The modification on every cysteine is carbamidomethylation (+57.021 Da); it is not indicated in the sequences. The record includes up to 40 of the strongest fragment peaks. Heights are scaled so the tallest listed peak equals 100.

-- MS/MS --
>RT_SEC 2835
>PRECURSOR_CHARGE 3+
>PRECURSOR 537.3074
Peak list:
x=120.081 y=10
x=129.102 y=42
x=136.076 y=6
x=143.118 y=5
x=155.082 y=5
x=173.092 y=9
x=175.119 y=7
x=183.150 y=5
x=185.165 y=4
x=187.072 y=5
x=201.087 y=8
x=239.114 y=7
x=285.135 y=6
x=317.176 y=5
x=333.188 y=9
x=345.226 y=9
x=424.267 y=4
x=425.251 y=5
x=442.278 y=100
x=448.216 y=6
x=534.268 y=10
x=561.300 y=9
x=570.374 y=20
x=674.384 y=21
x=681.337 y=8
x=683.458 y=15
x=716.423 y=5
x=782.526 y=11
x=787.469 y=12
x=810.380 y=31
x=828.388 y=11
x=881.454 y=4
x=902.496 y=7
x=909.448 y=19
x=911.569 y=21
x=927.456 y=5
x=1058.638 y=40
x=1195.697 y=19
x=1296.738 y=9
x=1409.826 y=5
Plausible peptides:
  EALTHFEVLKPLGR [secure, 99%]
Elemental formula: C74H120N20O20; Calculated mass: 1608.8988 Da; Bond coverage: 11 of 13; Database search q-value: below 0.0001
Peak labels: 442.278 y4; 1058.638 y9; 810.380 b7-18; 911.569 y8; 570.374 y5; 909.448 b8-18; 1195.697 y10; 683.458 y6; 782.526 y7; 828.388 b7; 120.081 immonium F; 534.268 b5-18; 1296.738 y11; 345.226 y3; 173.092 a2; 681.337 b6-18; 201.087 b2; 239.114 int. TH; 175.119 y1; 285.135 int. HF; 1409.826 y12; 425.251 y4-17; 927.456 b8; 424.267 y4-18

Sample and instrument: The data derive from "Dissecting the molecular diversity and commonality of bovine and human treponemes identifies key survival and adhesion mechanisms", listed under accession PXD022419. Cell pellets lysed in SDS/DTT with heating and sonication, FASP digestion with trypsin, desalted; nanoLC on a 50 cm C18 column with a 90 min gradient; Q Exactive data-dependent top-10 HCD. Conditions of this sample: organism: Treponema phagedenis; material: cell pellet. The protein sample was treated with trypsin for digestion. Data acquired on Q Exactive.